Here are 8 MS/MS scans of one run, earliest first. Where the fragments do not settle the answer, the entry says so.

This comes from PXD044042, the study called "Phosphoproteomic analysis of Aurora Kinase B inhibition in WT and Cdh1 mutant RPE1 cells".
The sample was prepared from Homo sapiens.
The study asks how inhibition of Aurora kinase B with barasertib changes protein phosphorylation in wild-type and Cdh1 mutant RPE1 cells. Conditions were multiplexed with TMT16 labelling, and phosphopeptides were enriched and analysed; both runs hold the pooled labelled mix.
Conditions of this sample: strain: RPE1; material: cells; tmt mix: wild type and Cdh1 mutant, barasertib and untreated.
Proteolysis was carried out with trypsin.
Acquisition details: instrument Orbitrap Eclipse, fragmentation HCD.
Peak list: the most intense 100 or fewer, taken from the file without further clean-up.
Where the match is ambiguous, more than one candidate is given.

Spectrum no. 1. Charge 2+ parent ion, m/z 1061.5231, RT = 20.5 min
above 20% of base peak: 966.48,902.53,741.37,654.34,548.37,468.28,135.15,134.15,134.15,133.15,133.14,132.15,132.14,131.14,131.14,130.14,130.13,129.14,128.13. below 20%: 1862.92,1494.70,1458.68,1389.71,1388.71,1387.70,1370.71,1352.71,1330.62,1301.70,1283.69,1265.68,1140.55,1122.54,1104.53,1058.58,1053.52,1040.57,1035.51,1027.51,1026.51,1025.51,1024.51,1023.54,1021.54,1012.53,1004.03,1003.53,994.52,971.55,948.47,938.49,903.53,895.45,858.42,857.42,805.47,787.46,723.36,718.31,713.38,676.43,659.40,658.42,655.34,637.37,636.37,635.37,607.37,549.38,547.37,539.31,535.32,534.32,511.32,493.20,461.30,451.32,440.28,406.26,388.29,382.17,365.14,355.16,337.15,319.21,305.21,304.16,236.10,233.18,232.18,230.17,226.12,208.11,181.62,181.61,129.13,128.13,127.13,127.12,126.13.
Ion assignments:
- 548.37: y2
- 654.34: b3
- 134.15: reporter ion
- 131.14: reporter ion
- 133.14: reporter ion
- 132.15: reporter ion
- 133.15: reporter ion
- 741.37: b4
- 132.14: reporter ion
- 135.15: reporter ion
- 468.28: b1
- 134.15: reporter ion
- 902.53: y5
- 130.13: reporter ion
- 129.14: reporter ion
- 128.13: reporter ion
- 131.14: reporter ion
- 130.14: reporter ion
- 966.48: b7
- 129.13: reporter ion
- 127.13: reporter ion
- 128.13: reporter ion
- 1122.54: b9-H3PO4
- 126.13: reporter ion
- 305.21: tag ion
- 127.12: reporter ion
- 1012.53: parent-H3PO4^2+
- 539.31: b2
- 440.28: a1
- 659.40: y3-NH3
- 451.32: y1
- 895.45: b6
- 938.49: a7
- 658.42: y3-H2O
- 713.38: a4
- 676.43: y3
- 723.36: b4-H2O
- 1053.52: b8
- 355.16: int(PEQ)
- 549.38: y2 M+1
- 971.55: y6-H3PO4
- 1283.69: y10-H3PO4
- 1035.51: b8-H2O
- 1058.58: y7-H3PO4
- 226.12: int(QP)
- 787.46: y4-H2O
- 655.34: b3 M+1
- 948.47: b7-H2O
- 337.15: int(PEQ-H2O)
- 511.32: a2
- 805.47: y4
- 903.53: y5 M+1
- 1370.71: y11-H3PO4
Assignment: [+304.2071]-YADSPGASS[+79.9663]PEQPK[+304.2071], probability 90%; [+304.2071]-YADSPGAS[+79.9663]SPEQPK[+304.2071], probability 5%
The peaks do not settle the modification site.
Modifications: a TMTpro tag on the N-terminus, phosphorylation on S9 and a TMTpro tag on K14; Protein match: ETS-related transcription factor Elf-1 (ELF1, P32519); Neutral mass: 2121.032 Da

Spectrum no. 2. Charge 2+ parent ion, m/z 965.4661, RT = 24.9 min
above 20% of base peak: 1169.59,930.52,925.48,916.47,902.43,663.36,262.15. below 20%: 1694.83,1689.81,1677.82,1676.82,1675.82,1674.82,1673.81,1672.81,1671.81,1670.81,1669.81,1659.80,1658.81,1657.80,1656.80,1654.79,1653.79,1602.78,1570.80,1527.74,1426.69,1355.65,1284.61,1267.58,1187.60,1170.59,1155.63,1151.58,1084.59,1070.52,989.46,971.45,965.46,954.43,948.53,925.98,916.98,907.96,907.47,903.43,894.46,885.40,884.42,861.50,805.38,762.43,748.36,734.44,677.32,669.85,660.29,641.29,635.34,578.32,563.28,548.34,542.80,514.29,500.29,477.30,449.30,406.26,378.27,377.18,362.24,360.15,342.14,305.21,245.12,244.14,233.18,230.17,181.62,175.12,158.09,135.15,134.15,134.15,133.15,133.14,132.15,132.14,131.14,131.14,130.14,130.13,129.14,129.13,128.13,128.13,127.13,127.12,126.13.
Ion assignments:
- 916.47: parent-H3PO4^2+
- 262.15: y2
- 902.43: y9
- 663.36: b4
- 1169.59: y12-H3PO4
- 930.52: b7-H3PO4
- 762.43: b5
- 406.26: b1
- 134.15: reporter ion
- 131.14: reporter ion
- 132.14: reporter ion
- 133.14: reporter ion
- 132.15: reporter ion
- 128.13: reporter ion
- 130.13: reporter ion
- 129.14: reporter ion
- 133.15: reporter ion
- 134.15: reporter ion
- 129.13: reporter ion
- 1070.52: y11-H3PO4
- 131.14: reporter ion
- 135.15: reporter ion
- 127.13: reporter ion
- 477.30: b2
- 130.14: reporter ion
- 128.13: reporter ion
- 127.12: reporter ion
- 126.13: reporter ion
- 548.34: b3
- 916.98: parent-H3PO4^2+ M+1
- 861.50: b6
- 971.45: y10-H3PO4
- 1426.69: y15-H3PO4
- 1284.61: y13-H3PO4
- 175.12: y1
- 1355.65: y14-H3PO4
- 884.42: y9-H2O
- 677.32: y6
- 965.46: parent^2+
- 563.28: y5
- 1570.80: b14-H3PO4
- 305.21: tag ion
- 903.43: y9 M+1
- 885.40: y9-NH3
- 748.36: y7
- 377.18: y3
- 245.12: y2-NH3
- 378.27: a1
- 158.09: y1-NH3
- 1170.59: y12-H3PO4 M+1
- 805.38: y8
- 734.44: a5
- 660.29: y6-NH3
- 1155.63: b10-H3PO4
- 360.15: y3-NH3
- 449.30: a2
- 1084.59: b9-H3PO4
- 244.14: y2-H2O
Assignment: [+304.2071]-TAADVVS[+79.9663]PGANSVDSR, probability 99%
Modifications: a TMTpro tag on the N-terminus and phosphorylation on S7; Protein match: OTU domain-containing protein 4 (OTUD4, Q01804); Neutral mass: 1928.918 Da

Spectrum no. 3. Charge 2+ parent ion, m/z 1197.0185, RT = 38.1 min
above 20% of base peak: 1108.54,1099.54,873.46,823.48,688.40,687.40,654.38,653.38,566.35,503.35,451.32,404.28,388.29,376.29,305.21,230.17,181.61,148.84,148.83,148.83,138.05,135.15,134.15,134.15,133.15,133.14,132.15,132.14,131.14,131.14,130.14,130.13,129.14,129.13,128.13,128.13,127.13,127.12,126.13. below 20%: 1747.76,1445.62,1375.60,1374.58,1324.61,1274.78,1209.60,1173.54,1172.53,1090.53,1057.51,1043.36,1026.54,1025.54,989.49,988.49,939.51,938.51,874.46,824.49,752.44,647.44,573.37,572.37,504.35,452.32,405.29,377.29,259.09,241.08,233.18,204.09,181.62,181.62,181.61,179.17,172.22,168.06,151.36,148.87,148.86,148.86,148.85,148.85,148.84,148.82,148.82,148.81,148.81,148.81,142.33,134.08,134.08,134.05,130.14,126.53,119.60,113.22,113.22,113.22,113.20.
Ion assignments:
- 404.28: b1
- 133.14: reporter ion
- 128.13: reporter ion
- 130.13: reporter ion
- 134.15: reporter ion
- 132.14: reporter ion
- 131.14: reporter ion
- 134.15: reporter ion
- 451.32: y1
- 132.15: reporter ion
- 127.13: reporter ion
- 135.15: reporter ion
- 129.14: reporter ion
- 128.13: reporter ion
- 133.15: reporter ion
- 130.14: reporter ion
- 131.14: reporter ion
- 129.13: reporter ion
- 127.12: reporter ion
- 126.13: reporter ion
- 305.21: tag ion
- 653.38: y3
- 376.29: a1
- 687.40: b4-H3PO4
- 503.35: b2
- 823.48: y5
- 688.40: b4-H3PO4 M+1
- 566.35: y2
- 873.46: b6-H3PO4
- 654.38: y3 M+1
- 405.29: b1 M+1
- 452.32: y1 M+1
- 752.44: y4
- 1025.54: y7
- 988.49: b7-H3PO4
- 824.49: y5 M+1
- 989.49: b7-H3PO4 M+1
- 504.35: b2 M+1
- 572.37: b3-H3PO4
- 377.29: a1 M+1
- 874.46: b6-H3PO4 M+1
- 938.51: y6
- 1324.61: y10-H3PO4
- 1026.54: y7 M+1
- 130.14: reporter ion
- 573.37: b3-H3PO4 M+1
- 1209.60: y9-H3PO4
- 939.51: y6 M+1
Assignment: [+304.2071]-VVS[+79.9663]DADDS[+79.9663]DSDAVSDK[+304.2071], probability 98%
Modifications: a TMTpro tag on the N-terminus, phosphorylation on S3, phosphorylation on S8 and a TMTpro tag on K16; Protein match: Protein IWS1 homolog (IWS1, Q96ST2); Neutral mass: 2392.022 Da

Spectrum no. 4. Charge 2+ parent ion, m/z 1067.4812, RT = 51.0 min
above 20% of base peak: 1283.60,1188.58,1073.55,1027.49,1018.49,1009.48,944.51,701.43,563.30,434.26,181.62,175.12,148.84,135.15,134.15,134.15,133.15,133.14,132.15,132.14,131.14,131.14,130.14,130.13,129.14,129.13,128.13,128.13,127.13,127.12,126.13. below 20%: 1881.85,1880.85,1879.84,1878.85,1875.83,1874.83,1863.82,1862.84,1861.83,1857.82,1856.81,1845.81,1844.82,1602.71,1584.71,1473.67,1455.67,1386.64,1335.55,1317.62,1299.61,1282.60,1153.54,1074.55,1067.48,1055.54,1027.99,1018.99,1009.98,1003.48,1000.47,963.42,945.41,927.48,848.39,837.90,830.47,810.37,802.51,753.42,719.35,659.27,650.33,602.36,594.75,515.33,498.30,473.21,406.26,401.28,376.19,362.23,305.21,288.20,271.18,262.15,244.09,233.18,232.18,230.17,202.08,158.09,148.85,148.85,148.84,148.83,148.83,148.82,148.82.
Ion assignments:
- 1018.49: parent-H3PO4^2+
- 1073.55: y9
- 132.14: reporter ion
- 134.15: reporter ion
- 131.14: reporter ion
- 132.15: reporter ion
- 133.14: reporter ion
- 133.15: reporter ion
- 128.13: reporter ion
- 129.14: reporter ion
- 129.13: reporter ion
- 131.14: reporter ion
- 128.13: reporter ion
- 134.15: reporter ion
- 127.13: reporter ion
- 130.13: reporter ion
- 135.15: reporter ion
- 130.14: reporter ion
- 127.12: reporter ion
- 175.12: y1
- 701.43: y6
- 126.13: reporter ion
- 434.26: b1
- 944.51: y8
- 563.30: b2
- 1188.58: y10
- 1055.54: y9-H2O
- 602.36: y5
- 406.26: a1
- 305.21: tag ion
- 1317.62: y11
- 1473.67: y13-H3PO4
- 719.35: b4-H3PO4
- 1018.99: parent-H3PO4^2+ M+1
- 288.20: y2
- 963.42: b6-H3PO4
- 1602.71: y14-H3PO4
- 1074.55: y9 M+1
- 1386.64: y12-H3PO4
- 401.28: y3
- 1067.48: parent^2+
- 515.33: y4
- 271.18: y2-NH3
- 927.48: y8-NH3
- 158.09: y1-NH3
- 498.30: y4-NH3
- 244.09: int(EN)
- 202.08: int(SN)
- 650.33: b3
- 1299.61: y11-H2O
- 848.39: b5-H3PO4
- 1335.55: b9-H3PO4
- 830.47: y7
Assignment: [+304.2071]-EESS[+79.9663]EDENEVSNILR, probability 95%
Modifications: a TMTpro tag on the N-terminus and phosphorylation on S4; Protein match: OTU domain-containing protein 4 (OTUD4, Q01804); Neutral mass: 2132.948 Da

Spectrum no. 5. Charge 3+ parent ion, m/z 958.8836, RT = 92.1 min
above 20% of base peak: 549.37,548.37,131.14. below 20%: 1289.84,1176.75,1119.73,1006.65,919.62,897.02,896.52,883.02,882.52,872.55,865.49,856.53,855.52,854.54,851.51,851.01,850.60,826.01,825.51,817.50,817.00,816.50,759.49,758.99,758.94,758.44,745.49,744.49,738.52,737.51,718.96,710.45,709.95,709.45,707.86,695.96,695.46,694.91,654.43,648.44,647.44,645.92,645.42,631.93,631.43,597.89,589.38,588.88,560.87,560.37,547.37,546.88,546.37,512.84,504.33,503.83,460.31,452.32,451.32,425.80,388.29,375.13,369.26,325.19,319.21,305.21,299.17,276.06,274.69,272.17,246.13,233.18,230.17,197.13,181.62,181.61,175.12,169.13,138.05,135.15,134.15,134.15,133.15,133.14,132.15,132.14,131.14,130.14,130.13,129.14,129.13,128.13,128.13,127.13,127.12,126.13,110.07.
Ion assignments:
- 548.37: y2
- 549.37: y2 M+1
- 131.14: reporter ion
- 128.13: reporter ion
- 744.49: y4
- 132.15: reporter ion
- 126.13: reporter ion
- 127.13: reporter ion
- 130.13: reporter ion
- 128.13: reporter ion
- 130.14: reporter ion
- 127.12: reporter ion
- 129.14: reporter ion
- 709.45: b8-H3PO4^2+
- 129.13: reporter ion
- 133.15: reporter ion
- 131.14: reporter ion
- 134.15: reporter ion
- 132.14: reporter ion
- 134.15: reporter ion
- 709.95: b8-H3PO4^2+ M+1
- 133.14: reporter ion
- 451.32: y1
- 135.15: reporter ion
- 588.88: b6-H3PO4^2+
- 817.00: b10-H3PO4^2+ M+1
- 305.21: tag ion
- 816.50: b10-H3PO4^2+
- 745.49: y4 M+1
- 589.38: b6-H3PO4^2+ M+1
- 645.42: b7-H3PO4^2+
- 737.51: b1
- 503.83: b4-H3PO4^2+
- 560.37: b5-H3PO4^2+
- 274.69: y2^2+
- 759.49: b9-H3PO4^2+ M+1
- 647.44: y3
- 645.92: b7-H3PO4^2+ M+1
- 855.52: y5-NH3
- 169.13: int(PV-CO)
- 758.99: b9-H3PO4^2+
- 460.31: b3-H3PO4^2+
- 276.06: int(DC[+57.0215])
- 1289.84: b7-H3PO4
- 856.53: y5-NH3 M+1
- 758.94: b8^2+ M+1
- 197.13: int(PV)
- 758.44: b8^2+
- 896.52: b11-H3PO4^2+
- 817.50: b10-H3PO4^2+ M+2
- 452.32: y1 M+1
- 325.19: int(QPV)
- 1176.75: b6-H3PO4
- 425.80: b2^2+
- 560.87: b5-H3PO4^2+ M+1
- 648.44: y3 M+1
- 1006.65: b4-H3PO4
- 710.45: b8-H3PO4^2+ M+2
- 299.17: int(GIQ)
- 850.60: b2
- 504.33: b4-H3PO4^2+ M+1
- 1119.73: b5-H3PO4
- 369.26: b1^2+
- 919.62: b3-H3PO4
- 375.13: int(VDC[+57.0215])
- 872.55: y5
- 738.52: b1 M+1
- 865.49: b10^2+
Assignment: [+304.2071]-K[+304.2071]LS[+79.9663]SIGIQVDC[+57.0215]IQPVPK[+304.2071], probability 80%; [+304.2071]-K[+304.2071]LSS[+79.9663]IGIQVDC[+57.0215]IQPVPK[+304.2071], probability 15%
The peaks do not settle the modification site.
Protein match: Disks large-associated protein 4 (DLGAP4, Q9Y2H0); Neutral mass: 2873.629 Da

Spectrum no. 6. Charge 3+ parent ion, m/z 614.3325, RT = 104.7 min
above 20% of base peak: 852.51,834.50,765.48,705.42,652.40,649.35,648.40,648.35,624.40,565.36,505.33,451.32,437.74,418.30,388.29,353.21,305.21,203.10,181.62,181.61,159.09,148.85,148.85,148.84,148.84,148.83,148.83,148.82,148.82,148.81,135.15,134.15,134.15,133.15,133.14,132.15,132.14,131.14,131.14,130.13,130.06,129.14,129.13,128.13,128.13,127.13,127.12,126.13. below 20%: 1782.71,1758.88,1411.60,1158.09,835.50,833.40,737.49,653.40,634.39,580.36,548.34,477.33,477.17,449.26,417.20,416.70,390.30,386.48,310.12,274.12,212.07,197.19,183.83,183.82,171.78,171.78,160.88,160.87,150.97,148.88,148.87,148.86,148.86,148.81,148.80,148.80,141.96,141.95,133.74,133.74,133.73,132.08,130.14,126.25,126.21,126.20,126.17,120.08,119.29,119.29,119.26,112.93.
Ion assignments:
- 159.09: Imm-W
- 652.40: b3
- 451.32: y1
- 705.42: y4-H3PO4
- 134.15: reporter ion
- 852.51: b5
- 505.33: b2
- 353.21: y4-H3PO4^2+
- 134.15: reporter ion
- 128.13: reporter ion
- 834.50: b5-H2O
- 765.48: b4
- 132.15: reporter ion
- 135.15: reporter ion
- 126.13: reporter ion
- 305.21: tag ion
- 133.14: reporter ion
- 133.15: reporter ion
- 129.13: reporter ion
- 130.13: reporter ion
- 565.36: y2
- 418.30: b1
- 132.14: reporter ion
- 624.40: a3
- 648.40: y3-H3PO4
- 127.13: reporter ion
- 127.12: reporter ion
- 129.14: reporter ion
- 131.14: reporter ion
- 131.14: reporter ion
- 128.13: reporter ion
- 634.39: b3-H2O
- 130.14: reporter ion
- 120.08: Imm-F
- 653.40: b3 M+1
- 548.34: y2-NH3
- 390.30: a1
- 835.50: b5-H2O M+1
- 477.33: a2
- 737.49: a4
Assignment: [+304.2071]-LSFLSWGT[+79.9663]NK[+304.2071], probability 99%
Modifications: a TMTpro tag on the N-terminus, phosphorylation on T8 and a TMTpro tag on K10; Neutral mass: 1839.976 Da

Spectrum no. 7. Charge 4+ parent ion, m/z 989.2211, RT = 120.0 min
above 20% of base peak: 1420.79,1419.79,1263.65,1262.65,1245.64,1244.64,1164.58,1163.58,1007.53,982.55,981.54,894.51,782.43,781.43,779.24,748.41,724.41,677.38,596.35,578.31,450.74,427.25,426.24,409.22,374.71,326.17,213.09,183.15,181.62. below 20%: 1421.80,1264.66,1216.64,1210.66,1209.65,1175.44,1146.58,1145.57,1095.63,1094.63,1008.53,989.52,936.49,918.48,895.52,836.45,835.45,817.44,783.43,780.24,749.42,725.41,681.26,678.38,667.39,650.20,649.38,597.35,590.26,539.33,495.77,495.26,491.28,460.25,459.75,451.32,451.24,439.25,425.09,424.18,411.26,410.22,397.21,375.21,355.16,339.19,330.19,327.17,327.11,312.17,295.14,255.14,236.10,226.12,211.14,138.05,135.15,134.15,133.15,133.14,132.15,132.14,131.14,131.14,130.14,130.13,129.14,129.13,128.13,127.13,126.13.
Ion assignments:
- 781.43: y9
- 326.17: int(PDL)
- 426.24: y4
- 782.43: y9 M+1
- 409.22: y4-NH3
- 677.38: b4
- 748.41: b5
- 981.54: y11
- 724.41: y8
- 213.09: int(PD)
- 1420.79: y15 M+1
- 1007.53: b8
- 1262.65: b11-H3PO4
- 1163.58: b10-H3PO4
- 982.55: y11 M+1
- 596.35: y6
- 894.51: y10
- 1419.79: y15
- 1263.65: b11-H3PO4 M+1
- 578.31: b3
- 779.24: int(PC[+57.0215]S[+79.9663]PQE)
- 183.15: int(PL-CO)
- 1164.58: b10-H3PO4 M+1
- 427.25: y4 M+1
- 397.21: int(PDLA)
- 835.45: b6
- 327.17: int(PDL) M+1
- 355.16: int(PQE)
- 725.41: y8 M+1
- 895.52: y10 M+1
- 226.12: int(PQ)
- 936.49: b7
- 1421.80: y15 M+2
- 425.09: int(PC[+57.0215]S[+79.9663])
- 1209.65: y13
- 1008.53: b8 M+1
- 1094.63: y12
- 650.20: int(PC[+57.0215]S[+79.9663]PQ)
- 1095.63: y12 M+1
- 1210.66: y13 M+1
- 780.24: int(PC[+57.0215]S[+79.9663]PQE) M+1
- 211.14: int(PL)
- 749.42: b5 M+1
- 128.13: reporter ion
- 255.14: y2-NH3
- 667.39: y7
- 132.14: reporter ion
- 597.35: y6 M+1
- 539.33: y5
- 678.38: b4 M+1
- 918.48: b7-H2O
- 783.43: y9 M+2
- 491.28: b2
- 133.14: reporter ion
- 410.22: y4-NH3 M+1
- 439.25: int(PLDL)
- 132.15: reporter ion
- 134.15: reporter ion
- 1264.66: b11-H3PO4 M+2
- 129.13: reporter ion
- 126.13: reporter ion
- 836.45: b6 M+1
- 130.13: reporter ion
- 131.14: reporter ion
- 127.13: reporter ion
- 133.15: reporter ion
- 649.38: a4
- 817.44: b6-H2O
- 131.14: reporter ion
- 312.17: y3-NH3
- 135.15: reporter ion
- 129.14: reporter ion
- 130.14: reporter ion
Assignment: [+304.2071]-GESVASTASS[+79.9663]VPC[+57.0215]S[+79.9663]PQEPDLAPLDLSLGGAGIPGPR, probability 85%; [+304.2071]-GESVASTAS[+79.9663]SVPC[+57.0215]S[+79.9663]PQEPDLAPLDLSLGGAGIPGPR, probability 10%
The peaks do not settle the modification site.
Modifications: a TMTpro tag on the N-terminus, phosphorylation on S10, carbamidomethylation on C13 and phosphorylation on S14; Protein match: Coiled-coil domain-containing protein 9B (CCDC9B, Q6ZUT6); Neutral mass: 3952.855 Da

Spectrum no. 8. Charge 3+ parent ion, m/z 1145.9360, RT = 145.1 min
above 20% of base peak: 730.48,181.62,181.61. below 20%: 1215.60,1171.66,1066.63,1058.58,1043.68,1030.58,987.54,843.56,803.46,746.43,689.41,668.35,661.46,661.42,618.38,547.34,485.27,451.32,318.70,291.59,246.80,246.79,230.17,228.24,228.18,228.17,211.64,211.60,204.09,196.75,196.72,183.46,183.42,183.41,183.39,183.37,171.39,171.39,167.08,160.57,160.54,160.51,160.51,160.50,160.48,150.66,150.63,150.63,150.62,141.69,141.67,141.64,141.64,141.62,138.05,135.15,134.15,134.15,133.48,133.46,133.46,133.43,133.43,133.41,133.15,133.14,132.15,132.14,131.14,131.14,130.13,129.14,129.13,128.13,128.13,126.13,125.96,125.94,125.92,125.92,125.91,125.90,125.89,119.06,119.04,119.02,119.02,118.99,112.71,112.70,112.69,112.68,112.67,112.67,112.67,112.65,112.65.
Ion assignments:
- 730.48: y4-H3PO4
- 803.46: b6
- 661.46: y3
- 451.32: y1
- 689.41: b4
- 128.13: reporter ion
- 618.38: b3
- 132.14: reporter ion
- 132.15: reporter ion
- 130.13: reporter ion
- 843.56: y5-H3PO4
- 133.14: reporter ion
- 547.34: b2
- 131.14: reporter ion
- 746.43: b5
- 134.15: reporter ion
- 129.13: reporter ion
- 133.15: reporter ion
- 1058.58: b9
- 1043.68: y7-H3PO4
- 135.15: reporter ion
- 987.54: b8
- 126.13: reporter ion
- 128.13: reporter ion
- 134.15: reporter ion
- 129.14: reporter ion
- 131.14: reporter ion
- 1030.58: a9
- 1171.66: b10
- 661.42: a4
Assignment: [+304.2071]-LEAAGGPSALNFDSPSSLFESLIS[+79.9663]PIK[+304.2071], probability 98%
Modifications: a TMTpro tag on the N-terminus, phosphorylation on S24 and a TMTpro tag on K27; Protein match: Ribosomal oxygenase 2 (RIOX2, Q8IUF8); Neutral mass: 3434.786 Da